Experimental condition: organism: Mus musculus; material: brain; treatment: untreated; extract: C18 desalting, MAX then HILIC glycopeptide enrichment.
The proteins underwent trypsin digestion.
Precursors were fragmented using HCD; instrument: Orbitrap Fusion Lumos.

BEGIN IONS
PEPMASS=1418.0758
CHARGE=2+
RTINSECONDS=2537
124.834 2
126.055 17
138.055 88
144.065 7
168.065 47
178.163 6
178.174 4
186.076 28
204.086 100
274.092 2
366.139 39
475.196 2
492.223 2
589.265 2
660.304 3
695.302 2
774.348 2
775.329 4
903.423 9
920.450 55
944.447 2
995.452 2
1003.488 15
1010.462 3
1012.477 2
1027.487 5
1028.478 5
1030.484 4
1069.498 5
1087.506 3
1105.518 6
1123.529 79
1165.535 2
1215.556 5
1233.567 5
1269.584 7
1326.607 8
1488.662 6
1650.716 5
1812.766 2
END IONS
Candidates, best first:
1) LSVEC[Carbamidomethyl]ANK with an N-glycan of about 1915 Da, composition not settled (90%)
Ion assignments:
138.055 HexNAc fragment
144.065 HexNAc fragment
168.065 HexNAc-2H2O
186.076 HexNAc-H2O
204.086 HexNAc
366.139 HexHexNAc
475.196 y4-NH3
492.223 y4
589.265 b5
660.304 b6
774.348 b7
920.450 Y0
1123.529 Y1
1269.584 Y1+Fuc
1326.607 Y2
1488.662 Y3
1650.716 Y4
1812.766 Y5